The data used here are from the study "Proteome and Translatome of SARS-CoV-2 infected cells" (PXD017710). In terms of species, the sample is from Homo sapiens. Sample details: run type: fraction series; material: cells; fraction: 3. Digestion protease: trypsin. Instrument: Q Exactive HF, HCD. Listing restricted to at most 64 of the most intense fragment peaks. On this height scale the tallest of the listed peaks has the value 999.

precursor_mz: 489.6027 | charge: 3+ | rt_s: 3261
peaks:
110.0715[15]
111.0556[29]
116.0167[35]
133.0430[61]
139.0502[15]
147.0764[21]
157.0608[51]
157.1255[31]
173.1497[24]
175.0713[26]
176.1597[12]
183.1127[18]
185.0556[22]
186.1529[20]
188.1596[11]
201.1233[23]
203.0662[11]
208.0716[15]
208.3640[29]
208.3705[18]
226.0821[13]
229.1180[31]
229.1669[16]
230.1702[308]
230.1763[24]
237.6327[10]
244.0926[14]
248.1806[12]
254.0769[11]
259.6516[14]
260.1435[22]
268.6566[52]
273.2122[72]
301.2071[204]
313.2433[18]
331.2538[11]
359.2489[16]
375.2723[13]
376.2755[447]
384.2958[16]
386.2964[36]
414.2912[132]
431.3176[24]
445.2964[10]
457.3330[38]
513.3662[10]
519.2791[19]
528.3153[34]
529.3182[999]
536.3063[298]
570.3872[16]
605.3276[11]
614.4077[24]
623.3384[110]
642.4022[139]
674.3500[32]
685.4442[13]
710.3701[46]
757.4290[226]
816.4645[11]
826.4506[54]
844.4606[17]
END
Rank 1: (tmt)-ALDLDSSC(cam)K(tmt)
Estimated probability: 99%
Modifications: a TMT 6/10/11-plex tag on the N-terminus, carbamidomethylation on C8 and a TMT 6/10/11-plex tag on K9 | Calculated mass: 1465.7852 Da | Mass error: +0.7 ppm | Matched intensity: 85% | Bond coverage: 8 of 8 | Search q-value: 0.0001 | Organism: Homo sapiens | Observed mass: 1465.786 Da
Peaks accounted for: 529.3182 -> b3, 376.2755 -> y1, 230.1702 -> tag ion, 536.3063 -> y2, 757.4290 -> b5, 301.2071 -> b1, 642.4022 -> b4, 414.2912 -> b2, 623.3384 -> y3, 273.2122 -> a1, 133.0430 -> imm C(cam), 826.4506 -> b6-H2O, 268.6566 -> y2(2+), 157.0608 -> int. SS-H2O, 710.3701 -> y4, 386.2964 -> a2, 229.1180 -> int. LD, 175.0713 -> int. SS, 614.4077 -> a4, 201.1233 -> int. LD-CO, 260.1435 -> y2-NH3(2+), 185.0556 -> int. DS-H2O, 147.0764 -> int. SS-CO, 519.2791 -> y2-NH3, 844.4606 -> b6, 359.2489 -> y1-NH3, 605.3276 -> y3-H2O, 203.0662 -> int. DS, 816.4645 -> a6